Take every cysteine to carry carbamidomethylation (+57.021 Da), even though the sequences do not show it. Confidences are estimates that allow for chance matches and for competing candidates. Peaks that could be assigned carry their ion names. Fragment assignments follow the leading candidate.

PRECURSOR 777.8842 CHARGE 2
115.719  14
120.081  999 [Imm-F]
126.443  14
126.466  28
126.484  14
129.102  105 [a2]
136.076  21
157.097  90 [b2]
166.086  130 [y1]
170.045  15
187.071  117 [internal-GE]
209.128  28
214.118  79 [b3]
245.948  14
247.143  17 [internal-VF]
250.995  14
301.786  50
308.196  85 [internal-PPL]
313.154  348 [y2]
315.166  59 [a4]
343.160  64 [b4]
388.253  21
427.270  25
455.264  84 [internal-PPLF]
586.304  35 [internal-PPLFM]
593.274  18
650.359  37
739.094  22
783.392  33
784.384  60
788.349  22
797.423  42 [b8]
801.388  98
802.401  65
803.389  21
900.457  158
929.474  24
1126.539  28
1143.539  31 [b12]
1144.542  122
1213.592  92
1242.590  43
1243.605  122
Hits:
1. GVGEPPLFMGSAVFF [firm]
PTMs: none
Molecular formula: C75H107N15O19S
Precursor mass error: -3.2 ppm
Backbone bonds with an ion: 7 of 14
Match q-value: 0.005
Protein: xanthine dehydrogenase (SMACR_04084, A0A8S8ZLZ7)
Residues: 1291-1305
Precursor neutral mass: 1553.754 Da
Cleavage: one end was not made by the enzyme

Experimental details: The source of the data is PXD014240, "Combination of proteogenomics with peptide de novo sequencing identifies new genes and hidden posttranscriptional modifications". Sample species: Sordaria macrospora. Experimental condition: strain: R19027 (wild type); genotype: wild type; genome: PRJNA391581; material: mycelium; time: 7 days; medium: BMM liquid medium; method: trypsin digestion, pH 8. Protein digestion was performed with trypsin.